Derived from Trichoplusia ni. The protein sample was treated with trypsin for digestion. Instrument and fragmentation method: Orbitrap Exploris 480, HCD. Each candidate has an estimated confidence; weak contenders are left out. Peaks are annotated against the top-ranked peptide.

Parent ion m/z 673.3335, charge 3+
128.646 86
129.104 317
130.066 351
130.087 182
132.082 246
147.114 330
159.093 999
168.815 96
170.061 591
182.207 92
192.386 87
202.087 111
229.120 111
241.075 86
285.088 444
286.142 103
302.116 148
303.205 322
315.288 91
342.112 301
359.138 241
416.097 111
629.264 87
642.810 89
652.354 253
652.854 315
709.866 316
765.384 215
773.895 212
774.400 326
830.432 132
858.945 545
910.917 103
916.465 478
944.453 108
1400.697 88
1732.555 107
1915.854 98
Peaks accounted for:
129.104 → y1-H2O
130.087 → y1-NH3
147.114 → y1
159.093 → Imm-W
229.120 → internal EV
286.142 → internal DGL
302.116 → b2
303.205 → y3
359.138 → b3
652.354 → y12++
652.854 → y12++ isotope
709.866 → y13++
765.384 → y14-NH3++
773.895 → y14++
774.400 → y14++ isotope
830.432 → y15++
858.945 → y16++
916.465 → y17++
Proposed peptide: WDGLQDTEGRVTEVEGVK
ID confidence: 90%
Modifications: none
Precursor mass error: +1.7 ppm
Matched intensity: 62%
Backbone bonds with an ion: 8 of 17
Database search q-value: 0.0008
Protein match: TBC1 domain family member 15 (LOC113497212, A0A7E5VVT0)
Position in protein: 294-311
Protein's organism: Trichoplusia ni
Order not shown by the fragments: T7-E15, G16-V17